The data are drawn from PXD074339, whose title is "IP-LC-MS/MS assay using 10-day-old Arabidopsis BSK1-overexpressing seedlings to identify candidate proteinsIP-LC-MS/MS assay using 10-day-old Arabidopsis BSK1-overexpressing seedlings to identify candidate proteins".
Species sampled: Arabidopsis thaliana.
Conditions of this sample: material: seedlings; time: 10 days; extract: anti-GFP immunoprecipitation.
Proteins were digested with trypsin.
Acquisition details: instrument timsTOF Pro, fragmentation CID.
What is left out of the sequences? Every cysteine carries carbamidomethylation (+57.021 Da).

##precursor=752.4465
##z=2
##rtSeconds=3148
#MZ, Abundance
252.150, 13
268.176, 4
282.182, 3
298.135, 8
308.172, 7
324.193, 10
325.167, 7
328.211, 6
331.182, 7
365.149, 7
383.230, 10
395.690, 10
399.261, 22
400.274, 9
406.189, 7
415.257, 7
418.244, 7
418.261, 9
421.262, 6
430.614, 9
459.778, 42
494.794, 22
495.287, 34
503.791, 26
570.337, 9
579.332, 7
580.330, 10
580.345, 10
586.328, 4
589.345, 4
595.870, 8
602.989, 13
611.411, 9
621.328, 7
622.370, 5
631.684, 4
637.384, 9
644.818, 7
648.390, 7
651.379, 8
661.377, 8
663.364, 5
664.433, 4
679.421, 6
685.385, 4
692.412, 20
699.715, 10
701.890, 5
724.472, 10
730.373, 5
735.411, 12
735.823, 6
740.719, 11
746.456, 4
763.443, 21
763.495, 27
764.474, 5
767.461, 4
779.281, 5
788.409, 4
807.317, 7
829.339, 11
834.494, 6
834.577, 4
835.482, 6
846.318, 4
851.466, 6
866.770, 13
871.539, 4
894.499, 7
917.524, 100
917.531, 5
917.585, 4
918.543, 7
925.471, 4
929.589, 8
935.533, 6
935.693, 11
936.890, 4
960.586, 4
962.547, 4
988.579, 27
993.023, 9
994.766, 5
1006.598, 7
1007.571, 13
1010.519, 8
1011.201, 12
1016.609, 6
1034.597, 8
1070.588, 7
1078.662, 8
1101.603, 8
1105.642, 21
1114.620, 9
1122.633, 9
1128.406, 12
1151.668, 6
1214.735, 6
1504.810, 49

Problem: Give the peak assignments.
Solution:
y4: 399.261
b4: 421.262
b6 +SA: 579.332
b7 +I: 692.412
b8 +A: 763.443
b9 +A: 834.494
b10 +T: 935.533
b11^2+ +A: 503.791
b12 +V: 1105.642
b10-18: 917.524
internal-PAL: 282.182

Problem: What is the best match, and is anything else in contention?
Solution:
* HAIVSAIAATAVPALV: 99%

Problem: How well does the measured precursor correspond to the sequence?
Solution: The calculated m/z equals 752.4483; accordingly, the error equals -2.4 ppm.

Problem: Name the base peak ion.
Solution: The peak at m/z 917.524 is assigned to b10-18, which represents the first 10 residues (HAIVSAIAAT), charge 1+ after loss of water.